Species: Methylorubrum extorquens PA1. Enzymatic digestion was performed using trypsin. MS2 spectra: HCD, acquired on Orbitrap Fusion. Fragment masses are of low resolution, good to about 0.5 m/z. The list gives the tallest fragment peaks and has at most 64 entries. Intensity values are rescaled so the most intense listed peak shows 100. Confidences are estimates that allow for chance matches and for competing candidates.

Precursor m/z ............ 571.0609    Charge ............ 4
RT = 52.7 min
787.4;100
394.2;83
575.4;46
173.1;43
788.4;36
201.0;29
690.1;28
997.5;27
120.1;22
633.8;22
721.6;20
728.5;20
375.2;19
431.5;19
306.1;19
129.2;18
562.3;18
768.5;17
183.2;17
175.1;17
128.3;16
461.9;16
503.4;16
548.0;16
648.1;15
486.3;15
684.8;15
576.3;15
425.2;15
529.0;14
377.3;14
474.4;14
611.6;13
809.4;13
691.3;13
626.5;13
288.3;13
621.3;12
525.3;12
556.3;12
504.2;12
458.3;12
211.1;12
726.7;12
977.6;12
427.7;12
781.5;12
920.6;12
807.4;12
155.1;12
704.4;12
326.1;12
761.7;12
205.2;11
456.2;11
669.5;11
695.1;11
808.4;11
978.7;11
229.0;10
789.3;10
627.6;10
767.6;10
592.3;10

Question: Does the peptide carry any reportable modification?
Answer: No reportable modification.

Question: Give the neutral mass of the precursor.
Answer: 2280.214 Da, where the mass equals 4 times (m/z − 1.00728).

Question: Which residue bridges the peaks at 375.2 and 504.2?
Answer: The step is 129.0; glutamate (E) has residue mass 129.0 and matches it.

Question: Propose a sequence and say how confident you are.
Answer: VTGFLGADKAKPVPIPDAEAER
Confidence: 99%

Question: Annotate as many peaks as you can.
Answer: y1 175.1; y3 375.2; y4 504.2; y7 787.4; y7^2+ 394.2; y9 997.5; a2 173.1; y5^2+ or b6^2+ 288.3; y5 or b6 575.4; Imm-F 120.1; y7 13C 788.4

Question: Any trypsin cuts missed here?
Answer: Yes: after K9 (1 in all).

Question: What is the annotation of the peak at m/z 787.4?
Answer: m/z 787.4: y7, the last 7 residues (PDAEAER), charge 1+.

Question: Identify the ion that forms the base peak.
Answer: That peak, m/z 787.4, is y7: the last 7 residues (PDAEAER), charge 1+.

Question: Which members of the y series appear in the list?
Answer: y1, y3, y4, y7 and y9.